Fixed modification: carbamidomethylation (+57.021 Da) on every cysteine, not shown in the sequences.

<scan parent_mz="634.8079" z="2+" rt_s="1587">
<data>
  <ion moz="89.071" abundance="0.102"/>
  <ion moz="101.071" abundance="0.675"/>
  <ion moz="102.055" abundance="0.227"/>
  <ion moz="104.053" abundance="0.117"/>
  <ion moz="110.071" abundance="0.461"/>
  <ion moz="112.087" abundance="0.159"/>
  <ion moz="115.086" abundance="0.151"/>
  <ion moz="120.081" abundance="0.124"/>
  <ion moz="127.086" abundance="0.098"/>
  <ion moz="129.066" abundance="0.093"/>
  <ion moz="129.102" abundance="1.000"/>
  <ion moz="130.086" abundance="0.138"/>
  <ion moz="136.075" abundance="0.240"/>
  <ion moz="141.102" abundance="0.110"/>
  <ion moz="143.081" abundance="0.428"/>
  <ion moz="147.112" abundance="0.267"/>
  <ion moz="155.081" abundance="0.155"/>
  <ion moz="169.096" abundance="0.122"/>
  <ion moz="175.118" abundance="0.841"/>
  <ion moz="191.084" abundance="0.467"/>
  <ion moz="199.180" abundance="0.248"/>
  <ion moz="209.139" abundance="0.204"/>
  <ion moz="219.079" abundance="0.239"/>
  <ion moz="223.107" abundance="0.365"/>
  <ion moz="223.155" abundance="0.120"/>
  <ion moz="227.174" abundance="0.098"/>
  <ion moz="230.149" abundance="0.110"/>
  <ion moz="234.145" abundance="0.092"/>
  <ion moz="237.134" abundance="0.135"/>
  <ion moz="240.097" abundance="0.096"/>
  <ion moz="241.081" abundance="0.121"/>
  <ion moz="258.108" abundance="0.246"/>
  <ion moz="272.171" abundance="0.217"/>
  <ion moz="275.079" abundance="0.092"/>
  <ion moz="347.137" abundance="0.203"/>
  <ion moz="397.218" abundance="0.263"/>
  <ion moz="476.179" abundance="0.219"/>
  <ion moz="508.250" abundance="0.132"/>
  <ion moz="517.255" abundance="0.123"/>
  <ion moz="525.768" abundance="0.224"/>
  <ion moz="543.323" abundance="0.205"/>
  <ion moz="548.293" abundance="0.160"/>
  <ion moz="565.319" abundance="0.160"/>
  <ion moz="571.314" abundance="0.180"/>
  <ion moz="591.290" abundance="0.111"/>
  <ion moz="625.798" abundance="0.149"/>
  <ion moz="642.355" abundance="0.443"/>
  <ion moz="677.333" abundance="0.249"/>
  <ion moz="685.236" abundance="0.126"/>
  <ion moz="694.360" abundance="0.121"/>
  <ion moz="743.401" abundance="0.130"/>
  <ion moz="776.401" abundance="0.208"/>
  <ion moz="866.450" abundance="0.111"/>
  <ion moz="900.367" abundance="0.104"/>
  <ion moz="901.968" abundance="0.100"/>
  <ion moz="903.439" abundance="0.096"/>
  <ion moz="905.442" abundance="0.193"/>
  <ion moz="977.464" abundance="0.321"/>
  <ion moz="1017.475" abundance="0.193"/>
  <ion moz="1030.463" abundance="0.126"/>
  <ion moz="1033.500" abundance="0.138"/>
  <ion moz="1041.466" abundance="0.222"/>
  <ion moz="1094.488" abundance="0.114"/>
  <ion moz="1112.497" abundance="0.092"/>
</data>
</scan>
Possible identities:
* SMQEVEAYRR (0.99)
Modified residues: none
Elemental formula: C52H85N17O18S
Calculated monoisotopic mass: 1267.5979 Da
Backbone bonds with an ion: 7 of 9
Protein: RNA helicase (DDX5, A0A671TY49)
Location: 88-97
Precursor neutral mass: 1267.601 Da
Stretches of unproven order: A7-R9
Matched peaks: 175.118 is y1 | 565.319 is y4 | 694.360 is y5 | 397.218 is y6^2 | 525.768 is y8^2 | 591.290 is y9^2 | 219.079 is b2 | 347.137 is b3 | 476.179 is b4 | 1094.488 is b9 | 548.293 is y4-17 | 677.333 is y5-17 | 776.401 is y6-17 | 905.442 is y7-17 | 1033.500 is y8-17 | 517.255 is y8-17^2 | 191.084 is a2 | 625.798 is precursor-18^2 | 101.071 is immonium Q | 102.055 is immonium E | 104.053 is immonium M | 112.087 is immonium R-17 | 136.075 is immonium Y

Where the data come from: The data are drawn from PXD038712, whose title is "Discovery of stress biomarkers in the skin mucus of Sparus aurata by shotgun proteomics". Material from Sparus aurata was analysed. Experimental condition: material: skin mucus; treatment: hypoxia. Protease used: trypsin. Analysis was carried out on Q Exactive.